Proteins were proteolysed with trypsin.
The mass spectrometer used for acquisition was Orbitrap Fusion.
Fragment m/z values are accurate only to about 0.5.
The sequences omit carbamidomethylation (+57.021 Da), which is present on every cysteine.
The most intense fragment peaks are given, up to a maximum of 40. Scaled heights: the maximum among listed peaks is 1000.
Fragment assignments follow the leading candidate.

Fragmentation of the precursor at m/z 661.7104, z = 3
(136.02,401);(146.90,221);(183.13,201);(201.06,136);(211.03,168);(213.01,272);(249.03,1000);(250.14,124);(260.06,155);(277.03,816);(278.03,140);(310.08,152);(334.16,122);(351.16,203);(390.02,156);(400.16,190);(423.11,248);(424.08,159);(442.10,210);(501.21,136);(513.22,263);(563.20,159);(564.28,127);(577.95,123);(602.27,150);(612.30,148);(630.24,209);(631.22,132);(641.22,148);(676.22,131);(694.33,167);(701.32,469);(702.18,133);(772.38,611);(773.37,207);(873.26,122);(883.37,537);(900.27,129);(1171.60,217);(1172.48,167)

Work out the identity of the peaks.
mz,ion
136.02,immonium Y
146.90,y1
249.03,a2
260.06,y2
277.03,b2
351.16,y6^2
390.02,b3
501.21,y4
602.27,b5
612.30,y5-H2O
630.24,y5
701.32,y6
702.18,y6 13C
772.38,y7
773.37,y7 13C
883.37,y8-NH3
900.27,y8
1171.60,y11
1172.48,y11 13C

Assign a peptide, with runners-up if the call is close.
- YLLPDPIGTLQAAEQLIK: very high

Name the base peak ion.
That peak, m/z 249.03, is a2: the first 2 residues (YL), charge 1+, minus CO.

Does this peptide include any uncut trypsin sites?
Missed cleavages: none.

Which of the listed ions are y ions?
y1, y2, y4, y5, y6, y7, y8 and y11.